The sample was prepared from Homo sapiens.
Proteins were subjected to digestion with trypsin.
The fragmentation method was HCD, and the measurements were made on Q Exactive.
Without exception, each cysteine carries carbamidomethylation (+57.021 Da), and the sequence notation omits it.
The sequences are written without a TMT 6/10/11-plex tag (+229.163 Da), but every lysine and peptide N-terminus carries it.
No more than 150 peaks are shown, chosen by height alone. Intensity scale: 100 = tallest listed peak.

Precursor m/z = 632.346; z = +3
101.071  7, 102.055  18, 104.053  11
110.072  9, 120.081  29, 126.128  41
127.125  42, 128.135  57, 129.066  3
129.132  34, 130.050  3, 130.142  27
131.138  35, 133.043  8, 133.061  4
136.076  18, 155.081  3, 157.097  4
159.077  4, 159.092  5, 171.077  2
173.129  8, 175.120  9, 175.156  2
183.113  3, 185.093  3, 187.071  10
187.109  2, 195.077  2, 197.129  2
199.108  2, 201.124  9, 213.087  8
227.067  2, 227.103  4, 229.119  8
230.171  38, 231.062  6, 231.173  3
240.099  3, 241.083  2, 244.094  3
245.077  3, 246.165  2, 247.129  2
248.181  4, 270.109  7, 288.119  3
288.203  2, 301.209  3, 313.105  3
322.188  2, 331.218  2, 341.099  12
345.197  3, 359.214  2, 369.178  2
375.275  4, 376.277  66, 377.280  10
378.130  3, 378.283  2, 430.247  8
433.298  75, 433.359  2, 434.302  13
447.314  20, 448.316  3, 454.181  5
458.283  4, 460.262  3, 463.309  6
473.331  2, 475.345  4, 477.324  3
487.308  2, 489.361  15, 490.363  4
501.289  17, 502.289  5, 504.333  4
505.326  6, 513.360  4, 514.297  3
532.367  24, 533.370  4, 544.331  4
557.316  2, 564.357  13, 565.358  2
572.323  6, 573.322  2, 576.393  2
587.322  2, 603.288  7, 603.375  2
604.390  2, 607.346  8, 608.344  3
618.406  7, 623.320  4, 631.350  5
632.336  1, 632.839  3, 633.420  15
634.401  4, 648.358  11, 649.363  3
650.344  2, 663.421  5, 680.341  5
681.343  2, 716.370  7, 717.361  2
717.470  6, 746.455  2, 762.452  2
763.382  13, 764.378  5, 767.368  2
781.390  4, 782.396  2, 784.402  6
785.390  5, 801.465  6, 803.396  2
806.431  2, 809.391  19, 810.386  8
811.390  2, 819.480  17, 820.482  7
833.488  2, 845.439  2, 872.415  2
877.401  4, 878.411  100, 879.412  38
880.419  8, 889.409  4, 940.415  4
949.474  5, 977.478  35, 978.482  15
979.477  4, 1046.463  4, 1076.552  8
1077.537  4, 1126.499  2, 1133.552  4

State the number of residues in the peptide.
14 residues.

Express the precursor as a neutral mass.
Result 1894.016 Da; calc: (m/z − 1.00728) × 3.

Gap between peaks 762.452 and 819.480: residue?
It works out to 57.028, which fits glycine (G) (residue mass 57.021).

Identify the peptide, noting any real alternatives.
1. AEAFDDVVGETVGK | confident

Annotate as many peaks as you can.
  376.277 y1 +K
  433.298 y2 +G
  532.367 y3 +V
  762.452 y5 +ET
  819.480 y6 +G
  301.209 b1 +A
  430.247 b2 +E
  501.289 b3 +A
  648.358 b4 +F
  763.382 b5 +D
  878.411 b6 +D
  977.478 b7 +V
  1076.552 b8 +V
  801.465 y6-H2O
  157.097 int VG
  159.077 int GE-CO
  173.129 int TV-CO
  183.113 int TV-H2O
  187.071 int GE
  201.124 int TV
  231.062 int DD
  270.109 int GET-H2O
  288.119 int GET
  378.130 int FDD
  102.055 immonium E
  120.081 immonium F
  230.171 whole tag
  126.128 tag reporter
  127.125 tag reporter
  128.135 tag reporter
  129.132 tag reporter
  130.142 tag reporter
  131.138 tag reporter
  231.173 whole tag iso1
  377.280 y1 iso1
  378.283 y1 iso2
  434.302 y2 iso1
  502.289 b3 iso1
  533.370 y3 iso1
  649.363 b4 iso1
  764.378 b5 iso1
  820.482 y6 iso1
  879.412 b6 iso1
  880.419 b6 iso2
  978.482 b7 iso1
  979.477 b7 iso2

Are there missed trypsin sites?
Missed sites: 0.

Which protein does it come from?
Microtubule-associated protein 4 (MAP4, P27816), residues 31 to 44.